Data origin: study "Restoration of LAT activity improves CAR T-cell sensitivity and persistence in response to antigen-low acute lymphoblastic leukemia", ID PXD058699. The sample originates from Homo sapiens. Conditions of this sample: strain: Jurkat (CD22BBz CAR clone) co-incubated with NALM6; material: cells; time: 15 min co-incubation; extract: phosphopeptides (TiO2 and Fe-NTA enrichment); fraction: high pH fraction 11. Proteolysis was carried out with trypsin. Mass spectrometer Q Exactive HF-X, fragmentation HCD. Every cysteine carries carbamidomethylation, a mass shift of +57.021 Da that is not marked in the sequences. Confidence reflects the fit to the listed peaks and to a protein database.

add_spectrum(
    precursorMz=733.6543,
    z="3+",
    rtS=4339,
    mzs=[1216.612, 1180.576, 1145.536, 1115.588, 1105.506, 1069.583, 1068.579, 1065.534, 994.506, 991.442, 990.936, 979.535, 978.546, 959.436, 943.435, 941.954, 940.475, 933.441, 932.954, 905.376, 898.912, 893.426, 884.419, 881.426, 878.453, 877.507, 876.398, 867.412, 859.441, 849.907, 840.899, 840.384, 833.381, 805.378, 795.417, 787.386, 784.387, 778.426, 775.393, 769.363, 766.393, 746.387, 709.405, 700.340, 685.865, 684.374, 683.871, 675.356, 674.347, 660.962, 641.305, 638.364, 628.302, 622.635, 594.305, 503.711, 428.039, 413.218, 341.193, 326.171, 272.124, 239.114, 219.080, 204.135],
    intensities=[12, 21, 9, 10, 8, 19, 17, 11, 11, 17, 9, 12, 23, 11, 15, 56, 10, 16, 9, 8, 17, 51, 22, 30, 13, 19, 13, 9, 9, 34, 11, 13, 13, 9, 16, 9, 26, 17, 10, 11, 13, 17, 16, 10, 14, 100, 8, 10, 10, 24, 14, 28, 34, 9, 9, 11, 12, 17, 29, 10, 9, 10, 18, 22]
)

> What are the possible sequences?
SMPSMGYMTHTVS(ph)APSLHGK
Certainty: 0.98

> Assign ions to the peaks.
204.135 is y2 | 219.080 is b2 | 341.193 is y3 | 638.364 is y6 | 660.962 is y18^3 | 674.347 is y13-H3PO4^2 | 709.405 is y7 | 778.426 is y8-H3PO4 | 784.387 is y15-H3PO4^2 | 833.381 is y15^2 | 849.907 is y16-H3PO4^2 | 876.398 is y8 | 893.426 is y17-H3PO4^2 | 898.912 is y16^2 | 941.954 is y18-H3PO4^2 | 978.546 is y10-H3PO4 | 990.936 is y18^2 | 991.442 is y18^2 13C | 1115.588 is y11-H3PO4